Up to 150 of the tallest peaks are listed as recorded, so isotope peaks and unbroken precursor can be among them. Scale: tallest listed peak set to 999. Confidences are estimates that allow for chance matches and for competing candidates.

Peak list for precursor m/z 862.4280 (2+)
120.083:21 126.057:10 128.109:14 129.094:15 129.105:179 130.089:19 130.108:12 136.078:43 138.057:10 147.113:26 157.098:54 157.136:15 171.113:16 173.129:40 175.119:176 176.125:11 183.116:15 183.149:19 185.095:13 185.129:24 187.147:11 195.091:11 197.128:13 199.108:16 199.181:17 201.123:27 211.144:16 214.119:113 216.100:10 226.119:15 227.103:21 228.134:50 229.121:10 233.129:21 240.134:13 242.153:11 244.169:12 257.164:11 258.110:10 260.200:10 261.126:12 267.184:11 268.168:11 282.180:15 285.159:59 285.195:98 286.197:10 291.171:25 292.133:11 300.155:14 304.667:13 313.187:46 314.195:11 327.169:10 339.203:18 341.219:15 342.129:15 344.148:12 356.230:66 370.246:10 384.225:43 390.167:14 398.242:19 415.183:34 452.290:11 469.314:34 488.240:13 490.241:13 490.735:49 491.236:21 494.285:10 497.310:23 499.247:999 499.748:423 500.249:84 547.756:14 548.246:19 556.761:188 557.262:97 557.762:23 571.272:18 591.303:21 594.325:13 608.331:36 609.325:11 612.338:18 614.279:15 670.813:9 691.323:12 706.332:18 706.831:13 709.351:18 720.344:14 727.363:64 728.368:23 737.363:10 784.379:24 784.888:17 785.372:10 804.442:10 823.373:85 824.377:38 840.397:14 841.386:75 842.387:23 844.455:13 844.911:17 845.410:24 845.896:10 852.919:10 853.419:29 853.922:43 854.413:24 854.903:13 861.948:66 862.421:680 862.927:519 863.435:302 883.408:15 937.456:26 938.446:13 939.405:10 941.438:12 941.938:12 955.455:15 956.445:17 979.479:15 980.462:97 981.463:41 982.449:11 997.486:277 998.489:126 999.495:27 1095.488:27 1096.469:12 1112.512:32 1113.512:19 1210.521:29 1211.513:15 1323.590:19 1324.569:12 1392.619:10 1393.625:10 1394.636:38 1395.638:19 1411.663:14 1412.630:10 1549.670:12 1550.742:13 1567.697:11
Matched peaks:
175.119: y(1)
494.285: y(3)
608.331: y(4)
737.363: y(5)
997.486: y(7)
499.247: y(7)^2
1112.512: y(8)
556.761: y(8)^2
614.279: y(9)^2
670.813: y(10)^2
1411.663: y(11)
706.332: y(11)^2
784.379: y(13)^2
157.098: b(2)
214.119: b(3)
313.187: b(4)
384.225: b(5)
497.310: b(6)
612.338: b(7)
727.363: b(8)
1393.625: b(13)
314.195: y(2)-NH3
591.303: y(4)-NH3
720.344: y(5)-NH3
883.408: y(6)-NH3
979.479: y(7)-H2O
980.462: y(7)-NH3
490.241: y(7)-H2O^2
490.735: y(7)-NH3^2
1095.488: y(8)-NH3
547.756: y(8)-H2O^2
548.246: y(8)-NH3^2
1210.521: y(9)-NH3
1323.590: y(10)-NH3
1394.636: y(11)-NH3
594.325: b(7)-H2O
709.351: b(8)-H2O
129.105: a(2)
285.195: a(4)
356.230: a(5)
469.314: a(6)
853.419: precursor-H2O^2
862.421: precursor^2
171.113: internal VA
185.129: internal AL
201.123: internal LD-CO
228.134: internal GVA
229.121: internal LD
300.155: internal ALD
341.219: internal GVAL
344.148: internal LDD
390.167: internal PYE
415.183: internal ALDD
823.373: internal PYENYR
136.078: Imm-Y
130.108: a(2) isotope
176.125: y(1) isotope
286.197: a(4) isotope
491.236: y(7)-NH3^2 isotope
499.748: y(7)^2 isotope
500.249: y(7)^2 2nd isotope
557.262: y(8)^2 isotope
557.762: y(8)^2 2nd isotope
706.831: y(11)^2 isotope
728.368: b(8) isotope
784.888: y(13)^2 isotope
824.377: internal PYENYR isotope
853.922: precursor-H2O^2 isotope
862.927: precursor^2 isotope
863.435: precursor^2 2nd isotope
981.463: y(7)-NH3 isotope
998.489: y(7) isotope
999.495: y(7) 2nd isotope
1113.512: y(8) isotope
1395.638: y(11)-NH3 isotope
Suggested sequence: GVGVALDDPYENYRR
Confidence: 99%
PTMs: none | Calculated monoisotopic mass: 1722.8325 Da | Error: +5.2 ppm | Explained intensity: 82% | Cleavages seen: 12 of 14 | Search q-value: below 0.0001 | Organism: Homo sapiens | Precursor neutral mass: 1722.841 Da

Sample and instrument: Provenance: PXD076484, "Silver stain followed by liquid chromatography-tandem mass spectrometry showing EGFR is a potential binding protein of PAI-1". The specimen is from Homo sapiens. Experimental condition: strain: Panc-1; material: pancreatic ductal adenocarcinoma cells; treatment: pull-down with bait Flag-PAI-1; extract: anti-Flag immunoprecipitate. The peptides come from proteins digested with trypsin. The measurements used Q Exactive Plus as the mass spectrometer and HCD for fragmentation.